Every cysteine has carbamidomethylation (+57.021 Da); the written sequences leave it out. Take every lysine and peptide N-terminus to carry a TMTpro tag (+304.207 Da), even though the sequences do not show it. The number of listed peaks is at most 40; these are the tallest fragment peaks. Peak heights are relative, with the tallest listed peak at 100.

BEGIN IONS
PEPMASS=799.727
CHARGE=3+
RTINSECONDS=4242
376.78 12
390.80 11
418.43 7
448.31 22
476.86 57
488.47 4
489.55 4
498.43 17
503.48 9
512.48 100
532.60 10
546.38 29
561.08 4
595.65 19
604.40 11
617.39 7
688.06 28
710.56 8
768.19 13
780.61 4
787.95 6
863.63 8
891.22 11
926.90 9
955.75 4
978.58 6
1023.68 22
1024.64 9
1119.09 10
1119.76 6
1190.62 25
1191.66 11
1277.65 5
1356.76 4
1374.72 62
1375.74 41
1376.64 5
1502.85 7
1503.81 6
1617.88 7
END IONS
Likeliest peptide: LQPHDGAPSPDDMDELLSR
ID confidence: 0.99
Alternatives: none
Mods: only the fixed ones
Molecular formula: C95[13C]7H162N26[15N]2O36S
Calculated mass: 2396.1603 Da
Protein match: Crp/Fnr family transcriptional regulator (DEJ46_12835, A0A5P2ASQ0)
Protein positions: 319-337
Organism: Streptomyces venezuelae
Measured neutral mass: 2396.159 Da
What each peak is:
mz,ion
390.80,b4^2
418.43,b1
448.31,b5^2
476.86,b6^2
488.47,y4
503.48,b7-H2O^2
512.48,b7^2
546.38,b2
561.08,b8^2
595.65,b9-H2O^2 or y10^2
604.40,b9^2
617.39,y5
688.06,y12^2
710.56,b11^2
768.19,b12^2
780.61,b4
863.63,y7
891.22,b14^2
926.90,y17^2
955.75,b15^2
978.58,y8
1023.68,b7
1024.64,b7 13C
1190.62,y10
1191.66,y10 13C
1277.65,y11
1356.76,y12-H2O
1374.72,y12
1375.74,y12 13C
1502.85,y14
1503.81,y14 13C
1617.88,y15

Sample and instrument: Species of origin: Streptomyces venezuelae. The sample: strain: NRRL B-65442; material: mycelium from agar colonies; time: 5 days; mixed channels: wild type and mtrA deletion, each on MYM agar and R2YE agar; genome: NZ_CP018074.1. Protease used: trypsin. The mass spectrometer used was Orbitrap Eclipse, with CID as the fragmentation method. Fragment tolerance: 0.5 m/z.